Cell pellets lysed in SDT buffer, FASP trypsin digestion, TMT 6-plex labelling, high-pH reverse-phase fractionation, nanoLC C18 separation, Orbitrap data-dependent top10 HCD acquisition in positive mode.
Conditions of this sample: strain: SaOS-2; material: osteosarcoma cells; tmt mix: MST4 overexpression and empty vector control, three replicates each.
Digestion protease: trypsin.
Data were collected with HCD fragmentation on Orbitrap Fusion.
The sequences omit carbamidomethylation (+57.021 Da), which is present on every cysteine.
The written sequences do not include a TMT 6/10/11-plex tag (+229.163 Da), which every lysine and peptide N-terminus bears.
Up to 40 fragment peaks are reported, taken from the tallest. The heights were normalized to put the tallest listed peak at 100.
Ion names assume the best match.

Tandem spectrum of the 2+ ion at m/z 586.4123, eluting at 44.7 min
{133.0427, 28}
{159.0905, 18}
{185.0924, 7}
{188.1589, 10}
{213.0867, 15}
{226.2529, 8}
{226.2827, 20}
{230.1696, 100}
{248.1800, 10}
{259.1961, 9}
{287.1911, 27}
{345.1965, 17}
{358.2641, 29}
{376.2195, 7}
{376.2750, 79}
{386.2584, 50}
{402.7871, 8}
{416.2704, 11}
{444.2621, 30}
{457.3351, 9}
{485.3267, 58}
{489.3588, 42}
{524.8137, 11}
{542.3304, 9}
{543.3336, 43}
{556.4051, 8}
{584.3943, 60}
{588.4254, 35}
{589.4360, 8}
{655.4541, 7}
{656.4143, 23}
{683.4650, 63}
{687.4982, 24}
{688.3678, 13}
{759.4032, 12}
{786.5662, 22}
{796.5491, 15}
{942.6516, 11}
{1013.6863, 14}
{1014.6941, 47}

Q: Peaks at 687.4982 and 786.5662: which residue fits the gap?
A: The distance between the peaks is 99.0680, which fits the residue mass of valine (V), 99.0684.

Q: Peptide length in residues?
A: Residues: 7.

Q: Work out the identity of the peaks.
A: 230.1696 (intact tag); 259.1961 (a1); 287.1911 (b1); 358.2641 (a2); 376.2750 (y1); 386.2584 (b2); 457.3351 (a3); 485.3267 (b3); 489.3588 (y2); 556.4051 (a4); 584.3943 (b4); 588.4254 (y3); 683.4650 (b5); 687.4982 (y4); 786.5662 (y5); 796.5491 (b6)

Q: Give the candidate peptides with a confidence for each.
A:
* GVVVVIK: firm, 99%

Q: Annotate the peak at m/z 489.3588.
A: m/z 489.3588 is labelled y2, which refers to the last 2 residues (IK), charge 1+.